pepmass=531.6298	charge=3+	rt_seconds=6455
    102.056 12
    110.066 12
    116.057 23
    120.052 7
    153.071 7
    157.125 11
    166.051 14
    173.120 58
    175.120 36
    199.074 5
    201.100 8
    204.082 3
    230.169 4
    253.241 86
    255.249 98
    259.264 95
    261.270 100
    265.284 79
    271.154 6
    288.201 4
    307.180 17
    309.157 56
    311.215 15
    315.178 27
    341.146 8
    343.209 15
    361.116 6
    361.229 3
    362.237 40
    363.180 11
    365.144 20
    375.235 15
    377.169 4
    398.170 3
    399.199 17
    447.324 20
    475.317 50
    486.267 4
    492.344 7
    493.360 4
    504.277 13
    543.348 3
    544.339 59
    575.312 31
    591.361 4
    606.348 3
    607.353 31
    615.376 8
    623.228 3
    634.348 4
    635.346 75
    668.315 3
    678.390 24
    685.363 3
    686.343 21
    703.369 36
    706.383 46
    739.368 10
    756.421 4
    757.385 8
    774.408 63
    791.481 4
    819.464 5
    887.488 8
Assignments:
175.12  y1 +R
288.20  y2 +L
375.24  y3 +S
504.28  y4 +E
575.31  y5 +A
703.37  y6 +Q
774.41  y7 +A
887.49  y8 +I
362.24  b1 +[TMTpro]-G
475.32  b2 +L
635.35  b3 +C[Carbamidomethyl]
706.38  b4 +A
819.46  b5 +I
486.27  y4-H2O
685.36  y6-H2O
686.34  y6-NH3
757.39  y7-NH3
447.32  a2
607.35  a3
678.39  a4
Sequence: [TMTpro]-GLC[Carbamidomethyl]AIAQAESLR
How sure: almost certain, 99%
Share of listed intensity explained: 36%; Order not fixed by the main ion series: none

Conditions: Organism: Cricetulus griseus. Conditions of this sample: run type: fraction series; strain: CHO-K1 GS; material: cells; extract: tryptic peptides, high pH reversed-phase fraction; fraction: fraction 3. Proteins were proteolysed with trypsin. Measurements were performed with timsTOF Pro as the instrument.